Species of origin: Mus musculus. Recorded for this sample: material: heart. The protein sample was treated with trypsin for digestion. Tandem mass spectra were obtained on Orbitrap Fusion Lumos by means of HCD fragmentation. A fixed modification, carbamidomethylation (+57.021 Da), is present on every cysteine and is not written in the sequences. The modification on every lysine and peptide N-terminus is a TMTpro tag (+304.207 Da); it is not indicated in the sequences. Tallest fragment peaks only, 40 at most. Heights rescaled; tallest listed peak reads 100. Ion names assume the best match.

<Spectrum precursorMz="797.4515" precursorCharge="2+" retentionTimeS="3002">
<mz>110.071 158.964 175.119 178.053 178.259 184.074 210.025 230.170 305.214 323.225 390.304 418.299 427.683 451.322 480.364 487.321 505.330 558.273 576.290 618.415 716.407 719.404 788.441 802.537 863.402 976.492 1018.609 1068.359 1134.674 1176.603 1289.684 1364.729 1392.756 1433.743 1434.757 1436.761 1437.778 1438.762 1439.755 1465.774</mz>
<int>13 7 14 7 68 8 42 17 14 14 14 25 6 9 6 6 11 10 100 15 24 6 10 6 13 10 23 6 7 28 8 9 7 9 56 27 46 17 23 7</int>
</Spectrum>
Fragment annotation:
175.119 y1 +R
576.290 y4 +HTY
863.402 y7 +ATD
976.492 y8 +I
1176.603 y10 +SI
418.299 b1 +L
505.330 b2 +S
618.415 b3 +I
802.537 b5 +IA
1018.609 b7 +TD
487.321 b2-H2O
390.304 a1
788.441 parent-H2O^2+
110.071 immonium H
305.214 cleaved tag
Putative peptide: LSIIATDHTYR (near certain)
Mods: only the fixed ones | Chemical formula: C65[13C]7H117N17[15N]2O21 | Precursor mass error: +2.4 ppm | Intensity explained: 40% | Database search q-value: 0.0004 | From protein: Collagen alpha-1(VI) chain (Col6a1, Q04857) | Precursor neutral mass: 1592.888 Da